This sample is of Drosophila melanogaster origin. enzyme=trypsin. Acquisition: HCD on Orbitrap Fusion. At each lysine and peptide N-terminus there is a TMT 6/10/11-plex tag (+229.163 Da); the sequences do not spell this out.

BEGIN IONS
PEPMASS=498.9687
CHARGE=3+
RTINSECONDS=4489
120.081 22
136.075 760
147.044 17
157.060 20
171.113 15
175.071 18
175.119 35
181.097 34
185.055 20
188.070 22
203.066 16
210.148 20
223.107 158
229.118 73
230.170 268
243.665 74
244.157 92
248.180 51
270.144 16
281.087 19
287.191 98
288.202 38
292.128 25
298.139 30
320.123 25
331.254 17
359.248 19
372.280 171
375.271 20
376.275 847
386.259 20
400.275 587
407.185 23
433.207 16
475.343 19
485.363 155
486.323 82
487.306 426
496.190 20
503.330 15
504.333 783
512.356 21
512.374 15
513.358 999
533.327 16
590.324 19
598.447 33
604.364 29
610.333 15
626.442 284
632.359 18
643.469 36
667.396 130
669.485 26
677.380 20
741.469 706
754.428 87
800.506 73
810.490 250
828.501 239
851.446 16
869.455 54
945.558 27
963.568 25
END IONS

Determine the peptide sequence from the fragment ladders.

A neutral mass of 1493.884 Da follows from the precursor at m/z 498.9687 with charge 3+.

The y series is read from the C-terminus and starts from water plus a proton (19.018):
y1 376.275: +357.257 = K(+229.16)
y2 504.333: +128.058 = Q
y3 667.396: +163.063 = Y
y4 754.428: +87.032 = S
y5 869.455: +115.027 = D
MH+ minus the last y ion: 625.44 = a stretch that the mass alone does not identify

b fragments, read from the N-terminus, starting with one proton (1.007):
b1 287.191: +286.184 = G with the terminal +229.16
b2 400.275: +113.084 = L/I
b3 513.358: +113.083 = L/I
b4 626.442: +113.084 = L/I
b5 741.469: +115.027 = D
b6 828.501: +87.032 = S
Mass difference, last b ion to MH+ minus H2O: 648.38 = a stretch that the mass alone does not identify

So the match is GLILDSYQK, and its mass works out to 1493.886 Da. The masses do not tell L from I, so that choice is not read from the ladders.

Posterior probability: 0.99
Annotation: {"y1": 376.275, "y2": 504.333, "y3": 667.396, "y4": 754.428, "y5": 869.455, "b1": 287.191, "b2": 400.275, "b3": 513.358, "b4": 626.442, "b5": 741.469, "b6": 828.501, "y1-NH3": 359.248, "y2-H2O": 486.323, "y2-NH3": 487.306, "y2-NH3 2+": 244.157, "y5-H2O": 851.446, "b6-H2O": 810.490, "a2": 372.280, "a3": 485.363, "a4": 598.447, "a6": 800.506, "internal DS-CO": 175.071, "internal DS-H2O": 185.055, "internal DS": 203.066, "internal LD": 229.118, "internal YQ": 292.128, "immonium Y": 136.075, "tag ion": 230.170}